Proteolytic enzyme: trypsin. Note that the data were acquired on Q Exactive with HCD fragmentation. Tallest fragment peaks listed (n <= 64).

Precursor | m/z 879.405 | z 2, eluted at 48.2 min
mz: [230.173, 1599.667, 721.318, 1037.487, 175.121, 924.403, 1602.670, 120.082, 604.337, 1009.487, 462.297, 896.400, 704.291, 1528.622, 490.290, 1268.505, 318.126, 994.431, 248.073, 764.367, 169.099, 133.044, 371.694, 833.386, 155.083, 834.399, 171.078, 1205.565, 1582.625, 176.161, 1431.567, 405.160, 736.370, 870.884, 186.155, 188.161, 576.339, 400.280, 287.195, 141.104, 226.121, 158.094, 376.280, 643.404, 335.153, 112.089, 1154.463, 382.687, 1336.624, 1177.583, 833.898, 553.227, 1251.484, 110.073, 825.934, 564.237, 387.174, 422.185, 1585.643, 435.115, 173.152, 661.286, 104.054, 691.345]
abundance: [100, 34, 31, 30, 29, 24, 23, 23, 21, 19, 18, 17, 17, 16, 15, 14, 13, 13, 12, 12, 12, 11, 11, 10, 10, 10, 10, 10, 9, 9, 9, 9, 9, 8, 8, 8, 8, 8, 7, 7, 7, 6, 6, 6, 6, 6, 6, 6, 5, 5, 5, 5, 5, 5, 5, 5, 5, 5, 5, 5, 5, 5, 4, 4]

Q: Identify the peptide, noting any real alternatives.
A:
1. (tmt)-PYNC(cam)C(cam)LPAMSC(cam)R | high, 99%

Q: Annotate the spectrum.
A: 104.05: imm(M), 112.09: imm(R-17), 133.04: imm(C(cam)), 141.10: int(PA-28), 158.09: y1-17, 169.10: int(PA), 175.12: y1, 230.17: intact tag, 248.07: int(SC(cam)), 318.13: y2-17, 335.15: y2, 387.17: int(PAMS), 405.16: y3-17, 422.19: y3, 435.12: int(NC(cam)C(cam)), 462.30: a2, 490.29: b2, 553.23: y4, 576.34: a3, 604.34: b3, 704.29: y6-17, 721.32: y6, 736.37: a4, 764.37: b4, 834.40: y7, 870.88: precursor-17^2, 896.40: a5, 924.40: b5, 994.43: y8, 1009.49: a6, 1037.49: b6, 1154.46: y9, 1177.58: a8, 1205.57: b8, 1251.48: y10-17, 1268.51: y10, 1336.62: b9, 1431.57: y11

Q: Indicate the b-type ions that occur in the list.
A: b2, b3, b4, b5, b6, b8 and b9.

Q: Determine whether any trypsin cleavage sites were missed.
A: Count: 0.